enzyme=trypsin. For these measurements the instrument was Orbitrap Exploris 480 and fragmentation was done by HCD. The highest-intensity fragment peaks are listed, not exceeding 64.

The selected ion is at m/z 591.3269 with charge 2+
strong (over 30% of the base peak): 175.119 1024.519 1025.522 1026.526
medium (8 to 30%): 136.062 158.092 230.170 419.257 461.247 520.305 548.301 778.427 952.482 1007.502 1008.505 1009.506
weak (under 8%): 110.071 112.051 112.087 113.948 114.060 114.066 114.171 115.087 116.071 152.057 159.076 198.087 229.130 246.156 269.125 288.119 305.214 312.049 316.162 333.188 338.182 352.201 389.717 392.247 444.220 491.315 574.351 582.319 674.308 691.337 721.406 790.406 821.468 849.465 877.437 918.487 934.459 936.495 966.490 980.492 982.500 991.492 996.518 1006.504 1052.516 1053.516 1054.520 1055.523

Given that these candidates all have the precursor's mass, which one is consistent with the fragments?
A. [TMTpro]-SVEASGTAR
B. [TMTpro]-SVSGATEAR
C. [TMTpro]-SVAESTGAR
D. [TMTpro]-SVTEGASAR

Answer: D

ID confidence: 99%
Annotation:
* 175.12 = y1
* 461.25 = y5
* 158.09 = y1-NH3
* 778.43 = b5
* 392.25 = b1
* 112.09 = imm(R-NH3)
* 316.16 = y3-NH3
* 849.47 = b6
* 491.32 = b2
* 229.13 = y2-NH3
* 691.34 = y7
* 721.41 = b4
* 305.21 = cleaved tag
* 246.16 = y2
* 790.41 = y8
* 333.19 = y3
* 936.50 = b7
* 444.22 = y5-NH3
* 821.47 = a6
* 574.35 = b3-H2O
* 288.12 = int. TEG
* 918.49 = b7-H2O
* 674.31 = y7-NH3
* 582.32 = parent-H2O++